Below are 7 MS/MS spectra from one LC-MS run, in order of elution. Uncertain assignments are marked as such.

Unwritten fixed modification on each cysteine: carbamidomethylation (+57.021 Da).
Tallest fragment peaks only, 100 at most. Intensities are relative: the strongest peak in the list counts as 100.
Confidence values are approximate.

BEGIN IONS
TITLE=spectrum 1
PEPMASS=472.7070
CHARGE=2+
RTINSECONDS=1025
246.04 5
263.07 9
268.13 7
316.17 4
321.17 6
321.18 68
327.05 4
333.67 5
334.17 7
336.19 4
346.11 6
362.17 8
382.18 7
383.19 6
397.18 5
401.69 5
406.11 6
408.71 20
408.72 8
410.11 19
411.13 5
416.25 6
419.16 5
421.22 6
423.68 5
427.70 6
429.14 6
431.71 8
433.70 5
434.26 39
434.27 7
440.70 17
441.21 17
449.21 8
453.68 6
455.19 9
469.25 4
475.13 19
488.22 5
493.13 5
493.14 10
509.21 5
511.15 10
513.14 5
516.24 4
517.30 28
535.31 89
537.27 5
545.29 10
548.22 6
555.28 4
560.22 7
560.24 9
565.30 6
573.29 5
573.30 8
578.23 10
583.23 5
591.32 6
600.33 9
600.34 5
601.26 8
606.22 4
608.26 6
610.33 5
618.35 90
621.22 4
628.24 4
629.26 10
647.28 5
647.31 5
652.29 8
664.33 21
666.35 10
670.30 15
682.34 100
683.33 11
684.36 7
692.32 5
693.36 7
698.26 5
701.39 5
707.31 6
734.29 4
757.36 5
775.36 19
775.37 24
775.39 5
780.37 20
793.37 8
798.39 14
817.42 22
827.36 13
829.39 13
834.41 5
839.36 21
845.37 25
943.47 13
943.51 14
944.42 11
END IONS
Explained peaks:
682.34,y6
618.35,y6-64
535.31,y5
321.18,y3
434.26,y4
517.30,y5-18
664.33,y6-18
410.11,b3
829.39,y7
944.42,prec
511.15,b4
493.14,b4-18
263.07,b2
362.17,int(M(+15.99)TI)
449.21,int(M(+15.99)TIS)
416.25,y4-18
346.11,b3-64
606.22,b5-18
Possible peptides:
1. DM(+15.99)M(+15.99)TISSK	0.99
Molecular formula: C36H65N9O16S2 | Intensity explained: 44% | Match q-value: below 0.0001 | Precursor neutral mass: 943.399 Da

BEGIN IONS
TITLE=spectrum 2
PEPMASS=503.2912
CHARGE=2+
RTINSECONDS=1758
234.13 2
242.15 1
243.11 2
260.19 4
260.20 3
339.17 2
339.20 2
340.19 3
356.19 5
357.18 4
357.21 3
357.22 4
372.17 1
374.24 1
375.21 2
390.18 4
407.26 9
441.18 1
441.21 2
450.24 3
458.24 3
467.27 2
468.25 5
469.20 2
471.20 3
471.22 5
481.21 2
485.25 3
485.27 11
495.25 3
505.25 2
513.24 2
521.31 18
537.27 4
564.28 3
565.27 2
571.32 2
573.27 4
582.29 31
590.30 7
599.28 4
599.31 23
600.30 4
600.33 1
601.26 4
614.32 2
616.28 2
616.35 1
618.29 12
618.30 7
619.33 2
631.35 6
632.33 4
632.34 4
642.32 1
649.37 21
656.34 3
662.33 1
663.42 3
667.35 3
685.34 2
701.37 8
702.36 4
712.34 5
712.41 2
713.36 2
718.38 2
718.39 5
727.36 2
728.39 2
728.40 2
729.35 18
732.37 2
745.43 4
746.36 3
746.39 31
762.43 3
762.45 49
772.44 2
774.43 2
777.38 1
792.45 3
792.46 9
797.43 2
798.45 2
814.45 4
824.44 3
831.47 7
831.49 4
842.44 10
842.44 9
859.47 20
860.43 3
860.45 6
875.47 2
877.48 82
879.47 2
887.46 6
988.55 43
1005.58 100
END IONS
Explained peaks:
1005.58,prec
746.39,b6
582.29,b5-17
599.31,b5
649.37,y5
859.47,b7
729.35,b6-17
521.31,y4
485.27,b4
842.44,b7-17
407.26,y3
831.47,a7
718.39,a6
468.25,b4-17
390.18,int(QNF)
632.34,y5-17
357.21,b3
340.19,b3-17
260.20,y2
571.32,a5
339.20,b3-18
467.27,b4-18
Possible peptides:
1. EKVQNFLK	0.55
Precursor neutral mass: 1004.568 Da

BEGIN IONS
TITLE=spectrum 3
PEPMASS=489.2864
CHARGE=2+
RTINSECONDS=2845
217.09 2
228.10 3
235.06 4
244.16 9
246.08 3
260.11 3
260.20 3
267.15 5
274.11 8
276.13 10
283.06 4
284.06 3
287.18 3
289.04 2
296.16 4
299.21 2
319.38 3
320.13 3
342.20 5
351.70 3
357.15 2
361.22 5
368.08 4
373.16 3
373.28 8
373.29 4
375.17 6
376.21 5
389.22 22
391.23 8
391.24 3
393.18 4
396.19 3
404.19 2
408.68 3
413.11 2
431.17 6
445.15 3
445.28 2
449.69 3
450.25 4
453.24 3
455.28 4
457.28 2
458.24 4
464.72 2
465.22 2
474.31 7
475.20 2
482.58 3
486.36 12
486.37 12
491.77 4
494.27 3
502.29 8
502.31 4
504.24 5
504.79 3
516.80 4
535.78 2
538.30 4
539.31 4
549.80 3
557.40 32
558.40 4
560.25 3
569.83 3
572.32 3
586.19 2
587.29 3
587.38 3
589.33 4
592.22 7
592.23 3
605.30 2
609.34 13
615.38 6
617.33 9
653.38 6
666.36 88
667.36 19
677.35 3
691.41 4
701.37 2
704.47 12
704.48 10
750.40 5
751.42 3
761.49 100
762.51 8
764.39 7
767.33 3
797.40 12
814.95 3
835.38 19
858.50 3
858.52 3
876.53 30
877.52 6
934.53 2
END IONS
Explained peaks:
761.49,y7
557.40,y5
876.53,y8
389.22,int(GFAL)
704.47,y6
486.37,y4
274.11,b3
373.28,y3
858.50,y8-18
260.20,y2
587.29,b6-18
605.30,b6
445.28,int(FALL)
Possible peptides:
1. TDGFALLLK	0.99
Molecular formula: C46H76N10O13 | Intensity explained: 33% | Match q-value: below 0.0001 | Precursor neutral mass: 976.558 Da

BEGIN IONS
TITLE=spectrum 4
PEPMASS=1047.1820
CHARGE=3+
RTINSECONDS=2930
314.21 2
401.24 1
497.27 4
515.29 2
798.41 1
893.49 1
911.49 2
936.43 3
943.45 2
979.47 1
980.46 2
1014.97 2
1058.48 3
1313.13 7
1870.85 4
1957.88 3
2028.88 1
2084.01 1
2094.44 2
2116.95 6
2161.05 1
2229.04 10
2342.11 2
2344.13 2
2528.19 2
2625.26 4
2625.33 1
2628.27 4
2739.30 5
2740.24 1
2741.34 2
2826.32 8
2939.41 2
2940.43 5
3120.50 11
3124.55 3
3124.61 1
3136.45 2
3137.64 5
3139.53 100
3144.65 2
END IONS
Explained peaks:
3139.53,prec
2229.04,y20
2826.32,y25
1313.13,y23^2
2940.43,y26 iso1
2739.30,y24
2625.26,y23
1870.85,y16
497.27,b5-18
1957.88,y17
1058.48,y19^2
2528.19,y22
2342.11,y21
2939.41,y26
911.49,b8
314.21,b3
515.29,b5
1014.97,y18^2
401.24,b4
2028.88,y18
893.49,b8-18
798.41,b7
Possible peptides:
1. SILSNPWILSASPEGWHSDGTNHYTITR	0.90
Molecular formula: C140H207N39O44 | Intensity explained: 76% | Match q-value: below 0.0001 | Protein: T9SS C-terminal target domain-containing protein (D1632_13320, A0A3M7L755) | Species: Chryseobacterium nematophagum | Precursor neutral mass: 3138.524 Da

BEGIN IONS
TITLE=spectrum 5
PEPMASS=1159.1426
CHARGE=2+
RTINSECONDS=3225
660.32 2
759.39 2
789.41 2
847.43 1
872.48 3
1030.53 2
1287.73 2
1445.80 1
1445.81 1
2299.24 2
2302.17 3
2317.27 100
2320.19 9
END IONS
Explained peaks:
2317.27,prec
872.48,b8
759.39,b7
1287.73,y11
660.32,b6
1030.53,b10
847.43,b16-17^2
1445.80,y13
Possible peptides:
1. SDTEKVVISAPQDIINYVVVK	0.60
Precursor neutral mass: 2316.271 Da

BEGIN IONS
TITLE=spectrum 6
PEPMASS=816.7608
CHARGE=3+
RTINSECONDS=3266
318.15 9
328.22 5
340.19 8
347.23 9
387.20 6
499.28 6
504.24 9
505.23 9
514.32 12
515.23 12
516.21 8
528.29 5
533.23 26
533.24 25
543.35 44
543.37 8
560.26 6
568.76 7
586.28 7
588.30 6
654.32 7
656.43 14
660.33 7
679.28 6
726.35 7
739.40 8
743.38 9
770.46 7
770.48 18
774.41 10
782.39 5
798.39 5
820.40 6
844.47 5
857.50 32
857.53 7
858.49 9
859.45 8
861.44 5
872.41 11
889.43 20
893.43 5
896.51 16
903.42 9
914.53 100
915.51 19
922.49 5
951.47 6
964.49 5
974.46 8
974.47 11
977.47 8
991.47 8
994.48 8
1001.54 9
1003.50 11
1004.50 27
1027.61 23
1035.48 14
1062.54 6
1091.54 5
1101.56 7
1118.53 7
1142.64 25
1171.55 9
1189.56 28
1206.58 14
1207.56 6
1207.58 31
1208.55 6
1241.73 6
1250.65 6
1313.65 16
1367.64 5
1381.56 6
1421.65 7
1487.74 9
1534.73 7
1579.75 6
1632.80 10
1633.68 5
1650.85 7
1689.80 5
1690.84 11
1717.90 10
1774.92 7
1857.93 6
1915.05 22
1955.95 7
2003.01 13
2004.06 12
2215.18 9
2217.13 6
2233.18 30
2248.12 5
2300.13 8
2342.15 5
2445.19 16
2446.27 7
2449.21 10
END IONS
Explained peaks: -
Possible peptides: not identified
Precursor neutral mass: 2447.261 Da
Seems to contain ions of: TNPGYPIEYTAVNIGSNLPVTVK, 3+, precursor 816.43. Ions: y3 347.23, b5 533.23, y5 543.35, y6 656.43, b7 743.38, y7 770.48, y8 857.50, b8 872.41, y9 914.53, y10 1027.61, b9 1035.48, b11 1207.56, y18 1915.05

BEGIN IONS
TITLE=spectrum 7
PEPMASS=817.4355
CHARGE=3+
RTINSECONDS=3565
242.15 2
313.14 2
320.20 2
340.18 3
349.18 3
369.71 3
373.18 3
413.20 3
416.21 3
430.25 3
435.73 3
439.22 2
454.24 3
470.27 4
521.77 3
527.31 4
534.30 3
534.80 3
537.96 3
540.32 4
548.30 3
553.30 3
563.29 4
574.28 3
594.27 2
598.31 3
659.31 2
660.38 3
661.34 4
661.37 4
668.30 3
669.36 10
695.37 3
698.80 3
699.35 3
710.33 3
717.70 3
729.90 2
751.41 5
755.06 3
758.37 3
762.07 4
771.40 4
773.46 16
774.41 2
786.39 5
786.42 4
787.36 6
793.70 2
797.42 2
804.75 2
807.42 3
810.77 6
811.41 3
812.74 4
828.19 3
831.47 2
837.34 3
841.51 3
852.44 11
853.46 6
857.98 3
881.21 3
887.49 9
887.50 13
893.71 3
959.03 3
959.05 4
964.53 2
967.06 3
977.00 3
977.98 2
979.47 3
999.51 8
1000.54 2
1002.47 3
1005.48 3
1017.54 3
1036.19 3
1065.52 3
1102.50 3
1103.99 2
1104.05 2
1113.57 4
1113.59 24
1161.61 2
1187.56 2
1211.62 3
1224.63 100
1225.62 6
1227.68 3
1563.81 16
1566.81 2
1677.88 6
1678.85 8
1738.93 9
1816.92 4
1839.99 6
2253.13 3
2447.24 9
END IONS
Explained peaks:
1224.63,y10
1113.59,b10
1563.81,y13
773.46,b7
887.50,b8
852.44,y7
669.36,y11^2
999.51,y8
751.41,y6
660.38,b6
320.20,a3
439.22,y3
Possible peptides:
1. VFTAQLLNPELPQFTNVVYEK	0.90
Molecular formula: C115H176N26O33 | Intensity explained: 41% | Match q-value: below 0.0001 | Precursor neutral mass: 2449.285 Da

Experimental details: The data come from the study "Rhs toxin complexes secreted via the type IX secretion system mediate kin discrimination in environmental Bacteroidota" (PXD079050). Derived from Chryseobacterium nematophagum. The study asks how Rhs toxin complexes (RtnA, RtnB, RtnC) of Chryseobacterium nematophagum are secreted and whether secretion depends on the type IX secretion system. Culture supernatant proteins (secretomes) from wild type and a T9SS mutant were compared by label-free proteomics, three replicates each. Sample conditions: material: culture supernatant (secreted proteins); genotype: wild type; time: overnight culture; extract: TCA precipitation. The enzyme used for digestion was trypsin. The instrument in this experiment was timsTOF HT.